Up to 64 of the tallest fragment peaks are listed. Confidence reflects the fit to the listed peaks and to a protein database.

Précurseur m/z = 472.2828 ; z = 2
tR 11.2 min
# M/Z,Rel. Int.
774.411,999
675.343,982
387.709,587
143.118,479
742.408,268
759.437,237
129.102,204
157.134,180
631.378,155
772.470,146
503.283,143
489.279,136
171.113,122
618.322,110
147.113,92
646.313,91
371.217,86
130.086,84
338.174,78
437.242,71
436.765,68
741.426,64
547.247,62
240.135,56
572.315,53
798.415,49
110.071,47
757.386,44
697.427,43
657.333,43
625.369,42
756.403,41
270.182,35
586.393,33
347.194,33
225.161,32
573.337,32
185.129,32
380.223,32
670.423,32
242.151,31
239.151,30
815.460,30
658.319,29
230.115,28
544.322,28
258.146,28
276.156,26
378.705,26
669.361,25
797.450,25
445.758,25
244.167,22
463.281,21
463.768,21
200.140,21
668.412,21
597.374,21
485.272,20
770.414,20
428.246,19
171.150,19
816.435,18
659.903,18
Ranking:
* AIQKGVAEK	confident
Mods: none
Theoretical neutral mass: 942.5498 Da
Mass error: +1.3 ppm
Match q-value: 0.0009
Protein: Ras GTPase-activating-like protein IQGAP1 (IQGAP1, P46940)
Protein's organism: Homo sapiens
Fragment matches:
| m/z | ion |
|---|---|
| 147.11 | y1 |
| 276.16 | y2 |
| 347.19 | y3 |
| 503.28 | y5 |
| 631.38 | y6 |
| 759.44 | y7 |
| 380.22 | y7²⁺ |
| 436.77 | y8²⁺ |
| 185.13 | b2 |
| 597.37 | b6 |
| 668.41 | b7 |
| 797.45 | b8 |
| 129.10 | y1-H2O |
| 130.09 | y1-NH3 |
| 258.15 | y2-H2O |
| 485.27 | y5-H2O |
| 741.43 | y7-H2O |
| 742.41 | y7-NH3 |
| 371.22 | y7-H2O²⁺ |
| 157.13 | a2 |
| 463.28 | precursor-H2O²⁺ |
| 463.77 | precursor-NH3²⁺ |

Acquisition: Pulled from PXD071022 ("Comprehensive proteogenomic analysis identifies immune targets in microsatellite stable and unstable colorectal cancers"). Sample: Homo sapiens. Recorded for this sample: material: primary tumor tissue (colon); clinical group: colorectal adenocarcinoma; extract: HLA class I peptides (W6/32 immunoprecipitation). Protease digestion: not performed. Instrument = Orbitrap Ascend.